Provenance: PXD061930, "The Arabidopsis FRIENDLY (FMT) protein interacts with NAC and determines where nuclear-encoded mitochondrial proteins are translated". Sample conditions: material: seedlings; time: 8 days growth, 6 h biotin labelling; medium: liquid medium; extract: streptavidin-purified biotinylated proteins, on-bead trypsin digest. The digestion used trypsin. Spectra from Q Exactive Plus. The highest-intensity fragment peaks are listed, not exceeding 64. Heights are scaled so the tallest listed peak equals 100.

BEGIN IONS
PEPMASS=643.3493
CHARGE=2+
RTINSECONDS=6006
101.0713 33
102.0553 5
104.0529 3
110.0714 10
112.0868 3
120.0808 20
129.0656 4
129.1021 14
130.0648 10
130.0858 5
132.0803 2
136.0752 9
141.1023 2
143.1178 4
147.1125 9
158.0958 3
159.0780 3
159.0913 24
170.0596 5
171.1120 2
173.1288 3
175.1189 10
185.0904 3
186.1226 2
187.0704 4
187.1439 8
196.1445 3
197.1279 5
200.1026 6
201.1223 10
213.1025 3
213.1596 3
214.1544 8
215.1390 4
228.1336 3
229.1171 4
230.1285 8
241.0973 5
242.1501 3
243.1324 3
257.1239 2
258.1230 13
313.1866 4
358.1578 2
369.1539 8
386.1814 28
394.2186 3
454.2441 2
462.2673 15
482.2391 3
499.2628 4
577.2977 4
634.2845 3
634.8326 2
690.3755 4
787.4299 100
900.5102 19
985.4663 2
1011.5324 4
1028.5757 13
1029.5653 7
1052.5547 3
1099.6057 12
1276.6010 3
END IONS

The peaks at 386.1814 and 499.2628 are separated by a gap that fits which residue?
Between the peaks lies a gap of 113.0814, matching leucine or isoleucine (L/I), for which the residue mass is 113.0841.

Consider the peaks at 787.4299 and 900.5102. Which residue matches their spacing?
The gap amounts to 113.0803; the matching residue is leucine or isoleucine (L/I) at residue mass 113.0841.

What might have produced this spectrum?
WAQLPLDSTVR, 0.99

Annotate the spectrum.
m/z 101.0713: immonium Q
m/z 112.0868: immonium R-NH3
m/z 159.0913: immonium W
m/z 173.1288: int(TV-CO)
m/z 175.1189: y1
m/z 200.1026: int(AQ)
m/z 201.1223: int(TV)
m/z 214.1544: int(QL-CO)
m/z 229.1171: int(LD)
m/z 230.1285: a2
m/z 242.1501: int(QL)
m/z 258.1230: b2
m/z 313.1866: int(AQL)
m/z 369.1539: b3-NH3
m/z 386.1814: b3
m/z 394.2186: y7++
m/z 462.2673: y4
m/z 482.2391: b4-NH3
m/z 499.2628: b4
m/z 577.2977: y5
m/z 634.8326: precursor-NH3++
m/z 690.3755: y6
m/z 787.4299: y7
m/z 900.5102: y8
m/z 1011.5324: y9-NH3
m/z 1028.5757: y9
m/z 1099.6057: y10

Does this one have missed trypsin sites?
It has none.